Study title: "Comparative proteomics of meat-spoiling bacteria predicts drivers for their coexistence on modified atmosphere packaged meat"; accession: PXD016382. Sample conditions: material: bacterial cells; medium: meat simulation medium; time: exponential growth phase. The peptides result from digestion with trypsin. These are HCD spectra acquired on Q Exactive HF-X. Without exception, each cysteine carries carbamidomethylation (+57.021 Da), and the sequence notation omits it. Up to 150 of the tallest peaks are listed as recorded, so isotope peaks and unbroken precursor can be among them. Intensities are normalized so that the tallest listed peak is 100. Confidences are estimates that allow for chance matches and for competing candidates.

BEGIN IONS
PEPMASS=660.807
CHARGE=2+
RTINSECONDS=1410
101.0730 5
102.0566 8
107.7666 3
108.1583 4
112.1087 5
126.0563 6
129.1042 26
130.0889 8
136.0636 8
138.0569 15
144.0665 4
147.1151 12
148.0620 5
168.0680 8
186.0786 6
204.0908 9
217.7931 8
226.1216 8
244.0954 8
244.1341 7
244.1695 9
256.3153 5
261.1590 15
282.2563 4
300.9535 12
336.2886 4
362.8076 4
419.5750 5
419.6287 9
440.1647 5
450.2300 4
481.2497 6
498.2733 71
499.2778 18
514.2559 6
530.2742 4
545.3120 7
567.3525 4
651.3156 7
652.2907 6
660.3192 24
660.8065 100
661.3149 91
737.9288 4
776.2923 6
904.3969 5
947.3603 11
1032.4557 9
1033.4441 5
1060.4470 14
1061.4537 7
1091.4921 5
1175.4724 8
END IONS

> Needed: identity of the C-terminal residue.
Lysine, written K.

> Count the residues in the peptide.
Length: 11 residues.

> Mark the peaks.
immonium E 102.0566 | y1-18 129.1042 | y1-17 130.0889 | y1 147.1151 | y2-17 244.1341 | y2 261.1590 | y5 545.3120 | prec-17^2+ 652.2907 | prec^2+ 660.8065 | b6 776.2923 | y8 904.3969 | b8 947.3603 | a9 1032.4557 | y9 1033.4441 | b9 1060.4470 | b9 iso1 1061.4537

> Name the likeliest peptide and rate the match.
1. MREDEDNGLNK	very high

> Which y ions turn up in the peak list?
y1, y2, y5, y8 and y9.

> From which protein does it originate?
PadR family transcriptional regulator (MX635_13235, A0AAW8RC44, Carnobacterium divergens), residues 101 to 111; the same sequence is also encoded elsewhere (other genes: 1).